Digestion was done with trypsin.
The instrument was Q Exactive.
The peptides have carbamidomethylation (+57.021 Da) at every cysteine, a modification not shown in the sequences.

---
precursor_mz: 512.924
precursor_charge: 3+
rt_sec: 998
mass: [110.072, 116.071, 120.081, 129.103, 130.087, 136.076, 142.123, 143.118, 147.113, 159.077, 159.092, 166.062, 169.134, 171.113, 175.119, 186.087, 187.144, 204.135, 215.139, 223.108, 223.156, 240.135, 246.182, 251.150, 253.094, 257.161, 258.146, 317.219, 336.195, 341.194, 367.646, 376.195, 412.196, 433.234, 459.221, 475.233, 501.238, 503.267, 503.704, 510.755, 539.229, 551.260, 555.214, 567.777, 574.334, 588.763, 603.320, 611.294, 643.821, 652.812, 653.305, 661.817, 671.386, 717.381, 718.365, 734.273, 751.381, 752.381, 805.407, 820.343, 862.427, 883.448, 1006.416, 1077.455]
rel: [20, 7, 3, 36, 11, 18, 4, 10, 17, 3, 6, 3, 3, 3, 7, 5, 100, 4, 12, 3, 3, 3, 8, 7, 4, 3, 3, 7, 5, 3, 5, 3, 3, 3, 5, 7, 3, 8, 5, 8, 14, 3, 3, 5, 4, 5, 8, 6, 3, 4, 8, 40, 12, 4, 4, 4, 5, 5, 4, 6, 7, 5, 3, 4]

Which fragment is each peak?
147.113 y1, 246.182 y2, 317.219 y3, 883.448 y7, 510.755 y8^2, 567.777 y9^2, 611.294 y10^2, 661.817 y11^2, 718.365 y12^2, 215.139 b2, 129.103 y1-18, 130.087 y1-17, 376.195 y6-17^2, 652.812 y11-18^2, 653.305 y11-17^2, 187.144 a2, 143.118 int AV-28, 171.113 int AV, 253.094 int HD, 110.072 Imm-H, 159.092 Imm-W

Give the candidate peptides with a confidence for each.
TITSNHDQHWAVK, probability 99%

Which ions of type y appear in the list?
y1, y2, y3, y7, y8, y9, y10, y11 and y12.

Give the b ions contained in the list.
b2.